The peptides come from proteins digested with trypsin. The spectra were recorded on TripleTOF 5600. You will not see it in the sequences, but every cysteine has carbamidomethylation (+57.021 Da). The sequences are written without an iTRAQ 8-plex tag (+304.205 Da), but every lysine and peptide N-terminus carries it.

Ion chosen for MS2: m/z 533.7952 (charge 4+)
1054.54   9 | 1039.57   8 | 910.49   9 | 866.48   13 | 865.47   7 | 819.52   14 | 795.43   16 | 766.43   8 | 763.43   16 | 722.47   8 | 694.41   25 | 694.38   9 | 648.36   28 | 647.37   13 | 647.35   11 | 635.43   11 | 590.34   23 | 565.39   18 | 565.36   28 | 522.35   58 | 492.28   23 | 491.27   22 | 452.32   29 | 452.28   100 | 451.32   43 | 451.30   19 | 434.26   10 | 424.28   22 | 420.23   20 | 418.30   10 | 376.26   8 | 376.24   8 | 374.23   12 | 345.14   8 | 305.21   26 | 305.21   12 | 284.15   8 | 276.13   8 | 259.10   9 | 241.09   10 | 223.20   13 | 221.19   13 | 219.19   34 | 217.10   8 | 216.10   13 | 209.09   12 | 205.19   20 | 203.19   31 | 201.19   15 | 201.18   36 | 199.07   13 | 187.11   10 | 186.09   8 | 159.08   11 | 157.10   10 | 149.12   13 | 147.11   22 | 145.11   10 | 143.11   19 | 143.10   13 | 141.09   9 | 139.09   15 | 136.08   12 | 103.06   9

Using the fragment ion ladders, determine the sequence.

From precursor m/z 533.7952 and charge 4+, the neutral mass comes to 2131.152 Da.

y series from the C-terminal end, starting value H2O + H+ (19.018):
y1 451.32: +432.30 = K(+304.21)
y2 522.35: +71.03 = A
y3 635.43: +113.08 = L/I
y4 722.47: +87.04 = S
y5 819.52: +97.05 = P
The last y ion falls 1312.64 short of MH+, which corresponds to a stretch of undetermined residues

b ladder, starting at 1.007 for a proton, read from the N-terminus:
b1 452.28: +451.27 = F with the terminal +304.21
b2 565.36: +113.08 = L/I
b3 694.41: +129.05 = E

Joining the ladders at b 694.41 and y 819.52: 619.24 = a stretch of undetermined residues

Partial sequence: FLE<619.24>PSLAK. Each L may be isoleucine.

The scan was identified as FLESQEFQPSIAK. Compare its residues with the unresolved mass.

619.24: SQEFQ, 619.260 by calculation
The peptide's calculated mass is 2131.177 Da.

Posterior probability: 99%
Peak identities: 451.32 -> y1 | 522.35 -> y2 | 635.43 -> y3 | 722.47 -> y4 | 819.52 -> y5 | 452.28 -> b1 | 565.36 -> b2 | 694.41 -> b3 | 763.43 -> b4-18 | 424.28 -> a1 | 345.14 -> internal ESQ | 305.21 -> cleaved tag